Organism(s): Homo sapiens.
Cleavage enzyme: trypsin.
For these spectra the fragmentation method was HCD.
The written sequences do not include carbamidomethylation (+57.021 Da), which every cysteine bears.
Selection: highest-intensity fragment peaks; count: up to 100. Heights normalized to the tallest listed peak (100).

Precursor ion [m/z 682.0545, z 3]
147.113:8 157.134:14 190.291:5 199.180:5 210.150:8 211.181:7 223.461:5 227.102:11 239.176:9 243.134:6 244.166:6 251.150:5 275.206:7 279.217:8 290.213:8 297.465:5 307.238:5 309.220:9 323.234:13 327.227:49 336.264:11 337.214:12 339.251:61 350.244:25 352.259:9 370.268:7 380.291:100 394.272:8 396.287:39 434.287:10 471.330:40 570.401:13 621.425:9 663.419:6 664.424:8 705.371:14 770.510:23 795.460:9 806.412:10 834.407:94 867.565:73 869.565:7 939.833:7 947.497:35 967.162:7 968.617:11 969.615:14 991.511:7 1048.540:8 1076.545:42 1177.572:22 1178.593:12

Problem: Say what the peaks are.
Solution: y1 = 147.113 | LE internal = 243.134 | y2 = 275.206 | y8++ = 434.287 | y4 = 471.330 | y5 = 570.401 | b6 = 705.371 | y7 = 770.510 | a7 = 806.412 | b7 = 834.407 | y8 = 867.565 | b8 = 947.497 | y9 = 968.617 | a9 = 1048.540 | b9 = 1076.545 | b10 = 1177.572

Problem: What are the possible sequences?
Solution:
- (+43.01)-FRSTGLELETPSLVPVKK (near certain, 99%)

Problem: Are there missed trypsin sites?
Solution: missed=2; after R2 and K17.